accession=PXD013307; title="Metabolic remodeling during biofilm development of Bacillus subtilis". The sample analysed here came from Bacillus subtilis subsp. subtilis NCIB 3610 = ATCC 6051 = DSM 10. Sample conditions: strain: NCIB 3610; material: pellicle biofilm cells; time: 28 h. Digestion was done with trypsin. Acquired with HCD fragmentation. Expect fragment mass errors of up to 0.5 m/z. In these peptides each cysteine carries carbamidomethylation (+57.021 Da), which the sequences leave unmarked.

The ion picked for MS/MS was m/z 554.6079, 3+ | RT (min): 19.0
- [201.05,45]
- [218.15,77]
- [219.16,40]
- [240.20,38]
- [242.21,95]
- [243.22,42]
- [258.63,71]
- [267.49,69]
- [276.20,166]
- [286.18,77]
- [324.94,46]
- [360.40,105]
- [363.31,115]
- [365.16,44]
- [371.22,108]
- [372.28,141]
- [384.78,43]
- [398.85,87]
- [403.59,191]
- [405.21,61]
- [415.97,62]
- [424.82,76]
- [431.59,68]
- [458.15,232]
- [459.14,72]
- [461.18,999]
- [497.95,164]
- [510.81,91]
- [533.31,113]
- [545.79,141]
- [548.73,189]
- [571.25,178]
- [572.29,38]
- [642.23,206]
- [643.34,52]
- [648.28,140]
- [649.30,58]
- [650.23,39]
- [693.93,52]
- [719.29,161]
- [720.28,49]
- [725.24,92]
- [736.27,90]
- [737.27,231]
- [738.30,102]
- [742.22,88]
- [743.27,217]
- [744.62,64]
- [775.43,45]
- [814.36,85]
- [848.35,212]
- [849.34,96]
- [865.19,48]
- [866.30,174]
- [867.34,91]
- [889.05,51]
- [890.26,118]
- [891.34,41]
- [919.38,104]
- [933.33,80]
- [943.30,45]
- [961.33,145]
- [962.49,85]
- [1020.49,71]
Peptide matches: {"RDADIATAEADKETR": "99%"}
PTMs: none
Chemical formula: C66H112N22O28
Theoretical neutral mass: 1660.8016 Da
Mass error: +0.1 ppm
Source protein: Flotillin-like protein FloT (floT, O32076)
Protein positions: 209-223
Order taken from the database: R1-D4, T14-R15
Labelled peaks: 458.15 b4; 743.27 b7; 848.35 y7; 642.23 b6; 548.73 precursor-H2O+++; 571.25 b5; 276.20 y2; 719.29 y6; 372.28 b7++; 648.28 y5; 363.31 b7-H2O++; 533.31 y4; 360.40 y6++; 919.38 y8; 849.34 y7 13C; 510.81 y9++; 398.85 b8-H2O++; 814.36 b8; 286.18 b5++; 424.82 y7++; 459.14 b4 13C; 1020.49 y9; 405.21 y3; 649.30 y5 13C; 693.93 b13++; 643.34 b6 13C; 720.28 y6 13C; 943.30 b9; 572.29 b5 13C